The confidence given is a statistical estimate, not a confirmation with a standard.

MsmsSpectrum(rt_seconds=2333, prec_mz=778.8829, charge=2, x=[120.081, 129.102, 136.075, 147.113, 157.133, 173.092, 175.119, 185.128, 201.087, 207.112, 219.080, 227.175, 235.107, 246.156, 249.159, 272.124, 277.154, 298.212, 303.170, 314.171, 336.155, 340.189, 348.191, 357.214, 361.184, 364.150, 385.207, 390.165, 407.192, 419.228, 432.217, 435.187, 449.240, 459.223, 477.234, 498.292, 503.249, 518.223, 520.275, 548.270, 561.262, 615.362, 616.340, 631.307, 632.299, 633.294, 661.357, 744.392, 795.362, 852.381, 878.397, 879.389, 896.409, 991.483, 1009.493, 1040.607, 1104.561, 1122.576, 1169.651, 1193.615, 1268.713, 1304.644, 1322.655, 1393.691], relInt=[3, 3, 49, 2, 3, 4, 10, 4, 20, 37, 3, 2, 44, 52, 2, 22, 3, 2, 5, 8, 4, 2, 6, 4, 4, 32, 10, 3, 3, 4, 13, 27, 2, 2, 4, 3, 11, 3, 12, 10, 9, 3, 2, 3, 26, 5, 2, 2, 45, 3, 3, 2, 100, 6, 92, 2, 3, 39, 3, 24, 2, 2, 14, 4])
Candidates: {"YAEALLTYAEADAR": "high, 99%"}
Mods: none
Error: -0.4 ppm
Explained intensity: 90%
Backbone bonds with an ion: 13 of 13
Neutral mass: 1555.751 Da
Order not fixed by the main ion series: none
Interpreted peaks:
- y8, 896.409
- y9, 1009.493
- y2, 246.156
- immonium Y, 136.075
- y7, 795.362
- b2, 235.107
- y10, 1122.576
- a2, 207.112
- b3, 364.150
- b4, 435.187
- y6, 632.299
- y11, 1193.615
- internal AEA, 272.124
- internal AE, 201.087
- y12, 1322.655
- y4, 432.217
- a5, 520.275
- b5, 548.270
- y1, 175.119
- internal AEAL, 385.207
- y5, 561.262
- internal EAL, 314.171
- y9-H2O, 991.483
- internal AL, 185.128
- y13, 1393.691
- a3, 336.155
- y3, 361.184
- internal AE-CO, 173.092
- internal AL-CO, 157.133
- a4, 407.192
- y8-H2O, 878.397
- y10-H2O, 1104.561
- internal LTYA, 449.240
- internal ALL, 298.212
- y8-NH3, 879.389
- b6, 661.357
- y12-H2O, 1304.644
- b7-H2O, 744.392
- internal LL, 227.175

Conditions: enzyme=trypsin. The instrument in this experiment was Q Exactive HF; ions were fragmented by HCD.